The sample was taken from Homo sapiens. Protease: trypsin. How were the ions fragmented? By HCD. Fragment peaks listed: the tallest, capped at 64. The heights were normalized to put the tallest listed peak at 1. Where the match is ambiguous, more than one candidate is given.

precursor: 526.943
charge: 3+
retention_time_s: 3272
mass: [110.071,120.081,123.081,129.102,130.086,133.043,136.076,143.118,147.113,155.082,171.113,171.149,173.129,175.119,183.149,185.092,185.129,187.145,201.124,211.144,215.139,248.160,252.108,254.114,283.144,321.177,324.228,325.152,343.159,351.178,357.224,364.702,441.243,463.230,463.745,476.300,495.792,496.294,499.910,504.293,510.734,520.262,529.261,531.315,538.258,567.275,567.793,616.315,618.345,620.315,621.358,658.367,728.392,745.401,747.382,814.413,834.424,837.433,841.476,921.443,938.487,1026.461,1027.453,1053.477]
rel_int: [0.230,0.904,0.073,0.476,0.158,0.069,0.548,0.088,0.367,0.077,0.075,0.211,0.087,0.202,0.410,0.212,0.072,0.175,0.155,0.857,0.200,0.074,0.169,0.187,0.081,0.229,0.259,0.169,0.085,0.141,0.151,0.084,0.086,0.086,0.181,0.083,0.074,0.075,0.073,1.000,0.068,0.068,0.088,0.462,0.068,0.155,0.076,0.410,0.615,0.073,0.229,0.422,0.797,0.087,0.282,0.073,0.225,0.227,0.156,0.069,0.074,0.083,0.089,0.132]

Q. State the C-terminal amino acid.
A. Lysine (K)

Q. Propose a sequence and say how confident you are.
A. RISFPGSSESPLSSK
Confidence: confident, 99%

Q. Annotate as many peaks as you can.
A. 120.08 -> Imm-F, 129.10 -> y1-H2O, 130.09 -> y1-NH3, 147.11 -> y1, 321.18 -> y3, 357.22 -> b3, 476.30 -> a4, 504.29 -> b4, 529.26 -> y11-H2O++, 531.32 -> y5, 538.26 -> y11++, 618.35 -> y6, 658.37 -> b6, 745.40 -> b7, 747.38 -> y7, 814.41 -> b8-H2O, 834.42 -> y8, 921.44 -> y9

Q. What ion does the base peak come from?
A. Ion b4 is the peak at m/z 504.293: the first 4 residues (RISF), charge 1+.

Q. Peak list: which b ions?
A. b3, b4, b6 and b7.

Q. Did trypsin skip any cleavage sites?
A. Yes; the enzyme missed 1, after R1.